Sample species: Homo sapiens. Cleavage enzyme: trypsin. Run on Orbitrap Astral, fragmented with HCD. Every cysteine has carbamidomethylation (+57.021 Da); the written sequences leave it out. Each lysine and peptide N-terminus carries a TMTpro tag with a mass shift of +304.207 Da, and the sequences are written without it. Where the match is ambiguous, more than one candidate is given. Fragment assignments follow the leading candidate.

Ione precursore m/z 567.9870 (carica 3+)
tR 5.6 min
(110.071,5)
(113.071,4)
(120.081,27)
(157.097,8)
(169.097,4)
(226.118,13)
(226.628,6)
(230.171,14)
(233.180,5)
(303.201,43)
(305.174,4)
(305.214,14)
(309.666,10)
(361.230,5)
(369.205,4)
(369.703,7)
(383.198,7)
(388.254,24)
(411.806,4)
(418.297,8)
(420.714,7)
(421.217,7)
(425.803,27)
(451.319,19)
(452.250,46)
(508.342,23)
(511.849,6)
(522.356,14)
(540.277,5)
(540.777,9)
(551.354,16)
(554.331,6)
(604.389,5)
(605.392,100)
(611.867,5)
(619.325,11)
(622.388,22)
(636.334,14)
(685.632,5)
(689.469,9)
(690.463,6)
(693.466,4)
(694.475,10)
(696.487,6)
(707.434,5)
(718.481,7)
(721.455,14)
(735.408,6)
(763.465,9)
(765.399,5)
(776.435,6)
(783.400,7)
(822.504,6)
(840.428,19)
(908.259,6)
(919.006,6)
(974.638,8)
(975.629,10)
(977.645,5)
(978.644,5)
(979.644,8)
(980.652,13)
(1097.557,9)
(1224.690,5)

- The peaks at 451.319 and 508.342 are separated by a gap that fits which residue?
  The spacing of 57.023 matches glycine (G), whose residue mass is 57.021.

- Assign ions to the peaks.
  y1 +K at 451.319 | y2 +G at 508.342 | y3 +P at 605.392 | y3++ at 303.201 | y5 +SA at 763.465 | b1 +M[+15.9949] at 452.250 | b3 +PS at 636.334 | b4 +F at 783.400 | b5 +G at 840.428 | b8 +VSA at 1097.557 | b4-H2O at 765.399 | internal GV at 157.097 | internal AP at 169.097 | internal APG at 226.118 | imm(F) at 120.081 | whole tag at 305.214

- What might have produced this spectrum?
  M[+15.9949]PSFGVSAPGK, 0.99

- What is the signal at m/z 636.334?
  m/z 636.334 = b3; the first 3 residues (MPS), charge 1+.

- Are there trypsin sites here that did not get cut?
  Missed cleavages: none.

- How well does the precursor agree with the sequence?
  The calculated m/z comes out at 567.9878, for an error of -1.5 ppm.

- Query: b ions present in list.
  b1, b3, b4, b5 and b8.